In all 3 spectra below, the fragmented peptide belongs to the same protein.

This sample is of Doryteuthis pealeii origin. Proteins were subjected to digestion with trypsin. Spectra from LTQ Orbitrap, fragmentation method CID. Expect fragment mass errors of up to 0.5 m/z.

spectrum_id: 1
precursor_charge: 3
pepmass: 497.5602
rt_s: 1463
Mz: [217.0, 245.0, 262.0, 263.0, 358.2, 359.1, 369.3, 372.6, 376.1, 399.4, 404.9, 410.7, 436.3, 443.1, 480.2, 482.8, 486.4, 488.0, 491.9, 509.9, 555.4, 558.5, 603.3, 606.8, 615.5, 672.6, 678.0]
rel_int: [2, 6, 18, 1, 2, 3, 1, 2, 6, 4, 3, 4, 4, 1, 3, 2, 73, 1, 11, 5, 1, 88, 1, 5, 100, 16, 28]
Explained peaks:
| m/z | ion |
|---|---|
| 262.0 | b(2) |
| 359.1 | b(3)-NH3 |
| 376.1 | b(3) |
| 410.7 | y(10)^3 |
| 436.3 | y(7)^2 |
| 491.9 | precursor-H2O^3 |
| 509.9 | y(8)^2 |
| 558.5 | y(9)^2 |
| 615.5 | y(10)^2 |
| 672.6 | y(11)^2 |
Call: FNNPFGQMWHGR (confidence 99%)

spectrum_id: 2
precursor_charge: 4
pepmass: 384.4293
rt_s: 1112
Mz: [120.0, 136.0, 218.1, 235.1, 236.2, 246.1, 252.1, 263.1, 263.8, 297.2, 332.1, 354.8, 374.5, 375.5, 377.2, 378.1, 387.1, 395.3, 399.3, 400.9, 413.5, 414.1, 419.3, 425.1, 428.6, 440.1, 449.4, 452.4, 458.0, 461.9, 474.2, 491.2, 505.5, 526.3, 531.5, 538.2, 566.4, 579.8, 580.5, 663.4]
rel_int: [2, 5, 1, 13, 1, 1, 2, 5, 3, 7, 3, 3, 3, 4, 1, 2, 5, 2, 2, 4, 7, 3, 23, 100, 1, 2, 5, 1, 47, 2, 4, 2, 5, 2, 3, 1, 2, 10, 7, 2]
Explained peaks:
| m/z | ion |
|---|---|
| 120.0 | imm F |
| 235.1 | a(2) |
| 263.1 | b(2) |
| 263.8 | y(4)^2 |
| 395.3 | y(3) |
| 400.9 | y(6)^2 |
| 419.3 | y(10)-NH3^3 |
| 425.1 | y(10)^3 |
| 458.0 | y(7)^2 or y(11)^3 |
| 474.2 | b(4) |
| 505.5 | b(8)^2 |
| 526.3 | y(4) |
| 531.5 | y(8)^2 |
| 579.8 | y(9)^2 |
| 663.4 | y(5) |
Call: YVNPFNHHMYGR (confidence 99%)

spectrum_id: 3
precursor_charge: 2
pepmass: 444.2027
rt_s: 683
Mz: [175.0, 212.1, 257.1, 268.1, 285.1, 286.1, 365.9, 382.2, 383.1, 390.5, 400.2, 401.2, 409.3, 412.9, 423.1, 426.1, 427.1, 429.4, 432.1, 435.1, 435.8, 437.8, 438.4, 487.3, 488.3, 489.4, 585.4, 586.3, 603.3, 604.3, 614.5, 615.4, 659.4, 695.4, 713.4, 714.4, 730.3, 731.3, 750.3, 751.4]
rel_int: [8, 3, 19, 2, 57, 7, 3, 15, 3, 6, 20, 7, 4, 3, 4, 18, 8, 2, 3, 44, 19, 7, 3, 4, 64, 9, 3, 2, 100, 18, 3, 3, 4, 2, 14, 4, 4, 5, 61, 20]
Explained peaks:
| m/z | ion |
|---|---|
| 175.0 | y(1) |
| 257.1 | a(2) |
| 285.1 | b(2) |
| 382.2 | b(3)-H2O |
| 400.2 | b(3) |
| 401.2 | y(3) |
| 435.1 | precursor-H2O^2 |
| 487.3 | b(4) |
| 488.3 | y(4) |
| 489.4 | y(4) iso1 |
| 603.3 | y(5) |
| 604.3 | y(5) iso1 |
| 695.4 | b(6)-H2O |
| 713.4 | b(6) |
| 714.4 | b(6) iso1 |
| 750.3 | y(6) |
| 751.4 | y(6) iso1 |
Call: HFDSPER (confidence 99%)

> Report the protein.
Reflectin-like protein A1 (D3UA43).

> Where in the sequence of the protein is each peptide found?
FNNPFGQMWHGR (109-120), HFDSPER (150-156), YVNPFNHHMYGR (178-189).

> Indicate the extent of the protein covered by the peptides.
Together they cover 31 out of 350 residues (9%).